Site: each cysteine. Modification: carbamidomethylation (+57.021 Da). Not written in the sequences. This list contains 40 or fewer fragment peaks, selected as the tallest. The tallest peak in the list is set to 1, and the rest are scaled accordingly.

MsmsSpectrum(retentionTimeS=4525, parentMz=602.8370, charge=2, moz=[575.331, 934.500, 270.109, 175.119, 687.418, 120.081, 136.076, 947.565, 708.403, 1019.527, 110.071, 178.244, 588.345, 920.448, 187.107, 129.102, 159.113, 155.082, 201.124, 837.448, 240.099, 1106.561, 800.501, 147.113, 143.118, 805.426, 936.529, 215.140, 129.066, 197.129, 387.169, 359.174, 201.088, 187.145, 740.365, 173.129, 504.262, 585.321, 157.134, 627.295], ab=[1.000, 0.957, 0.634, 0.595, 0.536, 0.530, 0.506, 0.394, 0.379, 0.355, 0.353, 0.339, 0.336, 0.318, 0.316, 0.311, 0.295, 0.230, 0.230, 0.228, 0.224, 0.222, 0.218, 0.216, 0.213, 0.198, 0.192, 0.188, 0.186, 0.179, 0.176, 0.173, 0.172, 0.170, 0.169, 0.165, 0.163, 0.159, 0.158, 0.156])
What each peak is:
mz,ion
175.119,y1 +R
588.345,y5
687.418,y6 +V
800.501,y7 +I
947.565,y8 +F
240.099,b2-H2O
387.169,b3-H2O
120.081,F immonium
Call: EQFIVSLVNR
Assignment confidence: firm
Mods: none
Calculated mass: 1203.6612 Da
Precursor mass error: -1.4 ppm
Share of listed intensity explained: 24%
Source protein: Uncharacterized protein (Moth_1746, Q2RHP2)
Protein's organism: Moorella thermoacetica
Measured neutral mass: 1203.659 Da
Residues whose order the peaks leave open: E1-Q2, S6-N9

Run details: In terms of species, the sample is from Moorella thermoacetica ATCC 39073. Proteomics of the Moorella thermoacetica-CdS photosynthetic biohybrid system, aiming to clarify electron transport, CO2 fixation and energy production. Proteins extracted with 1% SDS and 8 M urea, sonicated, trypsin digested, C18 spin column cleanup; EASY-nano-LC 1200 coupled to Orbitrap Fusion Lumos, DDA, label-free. The peptides result from digestion with trypsin. Instrument: Orbitrap Fusion Lumos; fragmentation: HCD.